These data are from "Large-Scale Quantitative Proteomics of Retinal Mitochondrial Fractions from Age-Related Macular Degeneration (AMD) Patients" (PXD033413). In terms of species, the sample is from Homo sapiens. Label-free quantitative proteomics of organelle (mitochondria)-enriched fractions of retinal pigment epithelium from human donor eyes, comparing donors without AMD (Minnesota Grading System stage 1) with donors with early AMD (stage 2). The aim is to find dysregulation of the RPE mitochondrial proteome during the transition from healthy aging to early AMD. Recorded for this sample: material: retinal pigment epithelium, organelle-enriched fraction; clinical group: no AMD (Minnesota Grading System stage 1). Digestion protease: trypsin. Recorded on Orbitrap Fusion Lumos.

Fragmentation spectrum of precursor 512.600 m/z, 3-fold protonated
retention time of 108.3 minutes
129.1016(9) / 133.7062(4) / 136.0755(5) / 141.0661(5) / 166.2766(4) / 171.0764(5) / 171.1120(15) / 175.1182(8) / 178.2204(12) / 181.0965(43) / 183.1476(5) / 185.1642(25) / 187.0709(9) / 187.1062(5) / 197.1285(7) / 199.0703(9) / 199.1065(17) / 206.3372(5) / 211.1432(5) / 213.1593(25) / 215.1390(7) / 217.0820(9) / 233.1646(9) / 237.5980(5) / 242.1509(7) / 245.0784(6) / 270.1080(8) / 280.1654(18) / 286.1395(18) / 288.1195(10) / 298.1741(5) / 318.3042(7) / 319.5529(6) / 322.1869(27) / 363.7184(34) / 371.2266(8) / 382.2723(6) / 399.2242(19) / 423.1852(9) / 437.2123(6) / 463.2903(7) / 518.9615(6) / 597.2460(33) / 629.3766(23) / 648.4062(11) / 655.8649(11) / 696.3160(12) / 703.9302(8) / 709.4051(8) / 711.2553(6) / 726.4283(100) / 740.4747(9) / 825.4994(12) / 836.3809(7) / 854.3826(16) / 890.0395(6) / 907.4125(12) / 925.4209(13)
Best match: ADVIVLAGTVC[Carbamidomethyl]DFR
Match probability: 0.99
Modified residues: carbamidomethylation on C11
Calculated monoisotopic mass: 1534.7814 Da
Explained intensity: 26%
Bond coverage: 10 of 13
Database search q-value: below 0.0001
Taxon: Homo sapiens
Observed mass: 1534.778 Da
Residues whose order the peaks leave open: A1-D2, V5-L6, G8-T9
Explained peaks: 175.1182 is y1 | 187.0709 is b2 | 242.1509 is internal LAG | 286.1395 is b3 | 322.1869 is y2 | 371.2266 is a4 | 399.2242 is b4 | 437.2123 is y3 | 597.2460 is y4 | 696.3160 is y5 | 836.3809 is y7-H2O | 854.3826 is y7 | 907.4125 is y8-H2O | 925.4209 is y8